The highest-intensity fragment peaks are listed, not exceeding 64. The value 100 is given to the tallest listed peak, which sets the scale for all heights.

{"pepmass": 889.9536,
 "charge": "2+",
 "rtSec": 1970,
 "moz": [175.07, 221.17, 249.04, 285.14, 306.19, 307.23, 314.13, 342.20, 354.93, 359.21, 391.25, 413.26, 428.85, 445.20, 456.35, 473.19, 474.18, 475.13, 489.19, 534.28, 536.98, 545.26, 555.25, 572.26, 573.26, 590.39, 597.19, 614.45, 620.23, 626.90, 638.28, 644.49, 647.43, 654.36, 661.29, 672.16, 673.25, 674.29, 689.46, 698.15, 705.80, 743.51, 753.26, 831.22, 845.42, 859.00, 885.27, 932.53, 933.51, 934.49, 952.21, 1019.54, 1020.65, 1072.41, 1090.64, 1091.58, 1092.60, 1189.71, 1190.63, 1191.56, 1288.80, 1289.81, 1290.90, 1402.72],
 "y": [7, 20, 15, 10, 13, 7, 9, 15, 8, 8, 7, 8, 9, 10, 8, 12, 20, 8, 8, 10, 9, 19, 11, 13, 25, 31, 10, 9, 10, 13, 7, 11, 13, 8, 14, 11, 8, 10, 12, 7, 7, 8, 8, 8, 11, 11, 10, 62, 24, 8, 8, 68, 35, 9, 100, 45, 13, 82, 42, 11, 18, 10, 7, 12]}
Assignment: TFGANVVASPSTLTNSGR - high, 98%
Molecular formula: C75H123N23O27 | Precursor mass error: -1.8 ppm | Share of listed intensity explained: 65% | Cleavages seen: 10 of 17 | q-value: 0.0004 | Taxon: Ruminiclostridium cellulolyticum | Measured neutral mass: 1777.893 Da
Peaks accounted for: y1 = 175.07, y5 = 534.28, y6 = 647.43, y9 = 932.53, y10 = 1019.54, y11 = 1090.64, y12 = 1189.71, y13 = 1288.80, y14 = 1402.72, b3 = 306.19, b6 = 590.39, b7 = 689.46, y11-H2O^2 = 536.98, b4-H2O = 359.21, b5-H2O = 473.19, b5-NH3 = 474.18, b6-H2O = 572.26, b6-NH3 = 573.26, b8-NH3 = 743.51, a2 = 221.17, b5-NH3+i = 475.13, y9+i = 933.51, y10+i = 1020.65, y11+i = 1091.58, y12+i = 1190.63, y13+i = 1289.81

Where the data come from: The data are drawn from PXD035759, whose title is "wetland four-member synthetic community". Sample conditions: organism: Ruminiclostridium cellulolyticum + Desulfovibrio vulgaris + Methanospirillum hungatei + Methanosaeta concilii; strain: H10 + Hildenborough + JF-1 + GP6; material: cells (quad-culture cell pellet); medium: modified VM medium with 10 g/L cellulose. Enzyme: trypsin. Mass spectrometer: LTQ Orbitrap Elite. Fragmentation method: HCD. Fragment tolerance: 0.5 m/z.